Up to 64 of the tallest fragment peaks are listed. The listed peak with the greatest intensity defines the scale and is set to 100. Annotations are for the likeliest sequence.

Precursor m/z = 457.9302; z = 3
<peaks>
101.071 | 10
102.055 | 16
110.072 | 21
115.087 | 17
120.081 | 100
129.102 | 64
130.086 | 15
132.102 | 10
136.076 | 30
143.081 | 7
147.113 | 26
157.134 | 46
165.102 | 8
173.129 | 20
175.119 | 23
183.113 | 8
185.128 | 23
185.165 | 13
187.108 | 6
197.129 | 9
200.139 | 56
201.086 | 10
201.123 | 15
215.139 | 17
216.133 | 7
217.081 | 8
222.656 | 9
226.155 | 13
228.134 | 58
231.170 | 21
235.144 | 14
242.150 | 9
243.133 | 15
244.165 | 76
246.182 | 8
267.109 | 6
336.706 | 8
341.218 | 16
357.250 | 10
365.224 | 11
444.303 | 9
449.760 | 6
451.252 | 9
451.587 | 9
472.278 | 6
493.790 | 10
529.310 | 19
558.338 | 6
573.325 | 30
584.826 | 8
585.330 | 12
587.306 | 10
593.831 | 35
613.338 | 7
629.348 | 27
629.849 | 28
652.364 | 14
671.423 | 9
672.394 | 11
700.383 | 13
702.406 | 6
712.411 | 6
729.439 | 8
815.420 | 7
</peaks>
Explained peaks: 147.113 y1 +K; 244.165 y2 +P; 357.250 y3 +I; 573.325 y5 +SE; 672.394 y6 +V; 629.849 y11(2+); 201.123 b2 +LS; 587.306 b5 +KEE; 700.383 b6 +L; 613.338 b11(2+); 129.102 y1-H2O; 130.086 y1-NH3; 226.155 y2-H2O; 183.113 b2-H2O; 173.129 a2; 102.055 imm(E)
Best candidate: LSKEELVSEIPK
Chance of being right: 0.99
Modifications: none
Chemical formula: C61H106N14O21
Calculated monoisotopic mass: 1370.7657 Da
Error: +2.2 ppm
Backbone bonds with an ion: 8 of 11
Organism: Nematostella vectensis
Precursor neutral mass: 1370.769 Da
Residues the ladder does not order: K3-E5, S8-E9

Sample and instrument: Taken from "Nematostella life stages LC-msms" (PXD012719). Sample source (organism): Nematostella vectensis. Digest: trypsin. MS instrument: Q Exactive | fragmentation: HCD.